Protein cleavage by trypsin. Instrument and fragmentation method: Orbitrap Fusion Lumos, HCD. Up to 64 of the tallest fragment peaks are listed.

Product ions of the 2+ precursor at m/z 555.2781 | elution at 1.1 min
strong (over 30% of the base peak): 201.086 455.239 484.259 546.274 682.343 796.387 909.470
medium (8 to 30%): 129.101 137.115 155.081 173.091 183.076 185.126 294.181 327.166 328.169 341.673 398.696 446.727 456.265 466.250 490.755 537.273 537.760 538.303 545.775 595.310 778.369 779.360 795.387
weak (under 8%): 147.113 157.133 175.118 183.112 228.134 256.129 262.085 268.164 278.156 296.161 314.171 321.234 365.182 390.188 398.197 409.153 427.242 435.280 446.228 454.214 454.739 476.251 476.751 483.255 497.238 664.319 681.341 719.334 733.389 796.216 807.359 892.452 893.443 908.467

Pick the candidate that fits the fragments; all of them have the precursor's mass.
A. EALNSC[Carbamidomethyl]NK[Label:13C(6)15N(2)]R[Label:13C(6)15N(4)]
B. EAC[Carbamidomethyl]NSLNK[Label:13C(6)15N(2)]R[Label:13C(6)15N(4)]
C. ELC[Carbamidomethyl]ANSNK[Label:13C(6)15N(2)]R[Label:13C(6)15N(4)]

A: EALNSC[Carbamidomethyl]NK[Label:13C(6)15N(2)]R[Label:13C(6)15N(4)]. b and y ions with a match: 13 for A, 7 for B and 4 for C.

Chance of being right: 99%
Fragment matches: y(1) at 185.126; y(2) at 321.234; y(3) at 435.280; y(4) at 595.310; y(5) at 682.343; y(5) 2+ at 341.673; y(6) at 796.387; y(6) 2+ at 398.696; y(7) at 909.470; y(7) 2+ at 455.239; y(8) 2+ at 490.755; b(2) at 201.086; b(3) at 314.171; y(5)-H2O at 664.319; y(6)-H2O at 778.369; y(6)-NH3 at 779.360; y(6)-NH3 2+ at 390.188; y(7)-NH3 at 892.452; y(7)-H2O 2+ at 446.228; y(7)-NH3 2+ at 446.727; b(2)-H2O at 183.076; b(3)-H2O at 296.161; b(5)-H2O at 497.238; b(8)-H2O 2+ at 454.214; a(2) at 173.091; precursor-H2O 2+ at 546.274; int(LN) at 228.134